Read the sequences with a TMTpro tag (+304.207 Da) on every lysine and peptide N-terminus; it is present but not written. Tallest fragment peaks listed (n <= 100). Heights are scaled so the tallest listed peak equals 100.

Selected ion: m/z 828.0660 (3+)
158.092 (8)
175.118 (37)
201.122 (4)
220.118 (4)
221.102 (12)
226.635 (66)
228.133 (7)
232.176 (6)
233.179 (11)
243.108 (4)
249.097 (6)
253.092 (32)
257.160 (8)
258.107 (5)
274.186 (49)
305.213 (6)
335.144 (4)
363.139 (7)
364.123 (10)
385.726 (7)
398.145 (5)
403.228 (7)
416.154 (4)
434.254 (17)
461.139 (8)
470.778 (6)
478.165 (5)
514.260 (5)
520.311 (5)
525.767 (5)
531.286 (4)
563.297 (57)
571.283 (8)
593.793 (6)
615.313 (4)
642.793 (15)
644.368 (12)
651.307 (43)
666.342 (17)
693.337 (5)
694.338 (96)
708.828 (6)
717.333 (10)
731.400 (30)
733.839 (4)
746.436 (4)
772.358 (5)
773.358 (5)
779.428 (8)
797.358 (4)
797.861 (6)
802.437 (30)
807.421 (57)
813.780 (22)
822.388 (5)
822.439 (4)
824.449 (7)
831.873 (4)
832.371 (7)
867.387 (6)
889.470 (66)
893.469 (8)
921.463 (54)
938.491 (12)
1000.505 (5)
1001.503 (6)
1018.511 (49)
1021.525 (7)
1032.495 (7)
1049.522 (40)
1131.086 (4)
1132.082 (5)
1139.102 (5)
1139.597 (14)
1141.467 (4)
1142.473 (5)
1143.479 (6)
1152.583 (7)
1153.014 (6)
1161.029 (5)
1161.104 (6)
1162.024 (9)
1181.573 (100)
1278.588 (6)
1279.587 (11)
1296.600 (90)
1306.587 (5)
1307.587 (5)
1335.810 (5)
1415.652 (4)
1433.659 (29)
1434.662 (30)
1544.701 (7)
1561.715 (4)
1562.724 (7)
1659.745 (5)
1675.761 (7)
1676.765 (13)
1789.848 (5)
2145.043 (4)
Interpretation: EEMLNQHDYESASLQEVR
Estimated probability: 99%
Close rivals: none
PTMs: only the fixed ones
Monoisotopic mass: 2481.1767 Da
Share of listed intensity explained: 76%
Bonds covered: 17 of 17
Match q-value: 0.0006
Protein's organism: Mus musculus
Observed mass: 2481.176 Da
Order not shown by the fragments: none
Annotation: 158.09 (y(1)-17), 175.12 (y(1)), 201.12 (internal SL), 228.13 (internal LN), 243.11 (internal NQ), 253.09 (internal HD), 257.16 (y(2)-17), 258.11 (internal QE), 274.19 (y(2)), 305.21 (whole tag), 403.23 (y(3)), 416.15 (internal HDY), 434.25 (b(1)), 514.26 (y(4)-17), 531.29 (y(4)), 563.30 (b(2)), 593.79 (b(7)^2), 642.79 (b(8)-17^2), 644.37 (y(5)), 651.31 (b(8)^2), 666.34 (a(3)), 694.34 (b(3)), 717.33 (y(12)^2), 731.40 (y(6)), 772.36 (y(13)-18^2), 779.43 (a(4)), 797.36 (b(10)^2), 797.86 (b(10)^2 iso1), 802.44 (y(7)), 807.42 (b(4)), 822.39 (p-17^3), 831.87 (b(11)-18^2), 832.37 (b(11)-18^2 iso1), 867.39 (b(12)-18^2), 889.47 (y(8)), 893.47 (a(5)), 921.46 (b(5)), 1000.51 (y(9)-18), 1018.51 (y(9)), 1021.53 (a(6)), 1032.50 (b(6)-17), 1049.52 (b(6)), 1181.57 (y(10)), 1278.59 (y(11)-18), 1296.60 (y(11)), 1415.65 (y(12)-18), 1433.66 (y(12)), 1434.66 (y(12) iso1), 1544.70 (y(13)-17), 1561.72 (y(13)), 1562.72 (y(13) iso1), 1675.76 (y(14)), 1676.77 (y(14) iso1)

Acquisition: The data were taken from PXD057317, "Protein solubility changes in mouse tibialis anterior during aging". The specimen is from Mus musculus. The sample: material: tibialis anterior muscle; fraction: 30. The protein sample was treated with trypsin for digestion. Peptides were fragmented with HCD and the spectra were recorded on Orbitrap Exploris 480.